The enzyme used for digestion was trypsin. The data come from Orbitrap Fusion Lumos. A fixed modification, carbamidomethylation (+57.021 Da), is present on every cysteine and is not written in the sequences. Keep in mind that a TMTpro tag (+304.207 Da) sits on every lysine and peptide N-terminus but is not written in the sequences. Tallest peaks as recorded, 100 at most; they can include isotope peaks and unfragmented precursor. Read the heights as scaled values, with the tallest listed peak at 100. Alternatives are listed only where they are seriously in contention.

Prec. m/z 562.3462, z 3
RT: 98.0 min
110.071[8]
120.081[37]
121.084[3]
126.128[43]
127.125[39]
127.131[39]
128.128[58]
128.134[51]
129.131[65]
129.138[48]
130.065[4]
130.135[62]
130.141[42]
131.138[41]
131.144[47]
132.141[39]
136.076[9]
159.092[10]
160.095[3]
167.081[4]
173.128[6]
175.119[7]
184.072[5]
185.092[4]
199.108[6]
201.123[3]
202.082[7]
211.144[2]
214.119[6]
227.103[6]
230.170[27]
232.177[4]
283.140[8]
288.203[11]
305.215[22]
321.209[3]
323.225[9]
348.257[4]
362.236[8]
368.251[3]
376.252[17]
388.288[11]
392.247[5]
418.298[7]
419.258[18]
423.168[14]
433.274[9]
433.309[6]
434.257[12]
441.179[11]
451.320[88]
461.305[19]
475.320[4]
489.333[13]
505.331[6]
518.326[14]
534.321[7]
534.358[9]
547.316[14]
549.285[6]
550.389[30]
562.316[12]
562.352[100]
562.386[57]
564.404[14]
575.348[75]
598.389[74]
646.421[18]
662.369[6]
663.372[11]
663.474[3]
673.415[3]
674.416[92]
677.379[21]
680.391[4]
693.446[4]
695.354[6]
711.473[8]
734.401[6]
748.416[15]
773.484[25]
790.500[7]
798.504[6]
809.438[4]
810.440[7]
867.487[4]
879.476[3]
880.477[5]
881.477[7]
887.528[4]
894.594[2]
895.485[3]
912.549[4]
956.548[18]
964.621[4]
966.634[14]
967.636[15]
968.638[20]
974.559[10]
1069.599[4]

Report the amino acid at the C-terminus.
K = lysine.

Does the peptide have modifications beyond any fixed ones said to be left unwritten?
None to report.

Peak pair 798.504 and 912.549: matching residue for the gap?
The spacing comes out at 114.045. That corresponds to asparagine (N), residue mass 114.043.

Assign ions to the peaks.
451.32: y_1; 598.39: y_2; 711.47: y_3; 798.50: y_4; 912.55: y_5; 419.26: b_1; 518.33: b_2; 575.35: b_3; 674.42: b_4; 773.48: b_5; 887.53: b_6; 974.56: b_7; 433.31: y_1-H2O; 956.55: b_7-H2O; 646.42: a_4; 173.13: int. SL-CO; 184.07: int. NS-H2O; 201.12: int. SL; 202.08: int. NS; 214.12: int. VN; 120.08: imm. F; 305.22: whole tag; 126.13: reporter; 127.13: reporter; 127.13: reporter; 128.13: reporter; 128.13: reporter; 129.13: reporter; 129.14: reporter; 130.14: reporter; 130.14: reporter; 131.14: reporter; 131.14: reporter; 132.14: reporter; 121.08: imm. F iso1

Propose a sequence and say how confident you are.
NVGVVNSLFK
ID confidence: 0.99

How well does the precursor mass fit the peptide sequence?
Theory gives m/z 562.3462; the error is then -0.1 ppm.

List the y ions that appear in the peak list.
y1, y2, y3, y4 and y5.